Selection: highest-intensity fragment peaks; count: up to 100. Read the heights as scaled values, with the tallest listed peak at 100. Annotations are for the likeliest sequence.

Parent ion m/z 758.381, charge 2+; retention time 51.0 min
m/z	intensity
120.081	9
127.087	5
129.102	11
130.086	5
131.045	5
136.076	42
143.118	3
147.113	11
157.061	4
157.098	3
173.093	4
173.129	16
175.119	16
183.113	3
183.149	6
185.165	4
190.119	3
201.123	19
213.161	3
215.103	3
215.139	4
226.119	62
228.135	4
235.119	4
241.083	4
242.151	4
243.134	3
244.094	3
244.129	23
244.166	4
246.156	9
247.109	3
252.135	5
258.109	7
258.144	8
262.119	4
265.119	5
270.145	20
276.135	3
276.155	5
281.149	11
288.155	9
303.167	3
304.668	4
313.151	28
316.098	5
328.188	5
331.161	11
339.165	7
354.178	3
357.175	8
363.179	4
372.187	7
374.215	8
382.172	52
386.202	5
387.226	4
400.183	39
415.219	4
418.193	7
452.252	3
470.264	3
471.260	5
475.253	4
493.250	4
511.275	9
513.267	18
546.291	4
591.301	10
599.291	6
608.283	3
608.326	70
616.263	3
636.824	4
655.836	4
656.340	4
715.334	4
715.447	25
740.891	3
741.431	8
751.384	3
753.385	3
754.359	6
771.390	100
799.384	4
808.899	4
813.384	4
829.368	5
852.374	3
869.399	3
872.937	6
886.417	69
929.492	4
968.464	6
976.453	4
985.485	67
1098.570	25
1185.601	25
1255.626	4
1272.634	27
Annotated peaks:
y(1) 175.119
y(2) 246.156
y(3) 374.215
y(4) 511.275
y(5) 608.326
y(6) 771.390
y(6)^2 386.202
y(7) 886.417
y(8) 985.485
y(8)^2 493.250
y(9) 1098.570
y(10) 1185.601
y(11) 1272.634
y(11)^2 636.824
b(1) 131.045
b(2) 244.129
b(3) 331.161
b(4) 418.193
y(5)-17 591.301
y(6)-17 754.359
y(8)-17 968.464
b(2)-18 226.119
b(3)-18 313.151
b(4)-18 400.183
b(5)-18 513.267
a(3) 303.167
LS-28 internal 173.129
LS-18 internal 183.113
LV-28 internal 185.165
LS internal 201.123
LV internal 213.161
VD internal 215.103
PH internal 235.119
LSS-18 internal 270.145
LSS internal 288.155
LVD internal 328.188
PHQ internal 363.179
SSLV internal 387.226
SLVD internal 415.219
imm. Y 136.076
Best match: [Carbamyl]-SLSSLVDYPHQAR (prob. 0.99)
Elemental formula: C65H102N20O22 | Share of listed intensity explained: 69% | Bond coverage: 12 of 12 | Protein match: Rho GTPase-activating protein 45 (ARHGAP45, Q92619) | Location: 949-961 | Organism: Homo sapiens

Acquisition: Species: Homo sapiens. Recorded for this sample: clinical group: histologically normal; time: adult; material: monocytes; extract: basic reversed-phase peptide fractionation; method: basic reversed-phase fractionation, LTQ Orbitrap Elite; fraction: 14. Fragmentation | HCD.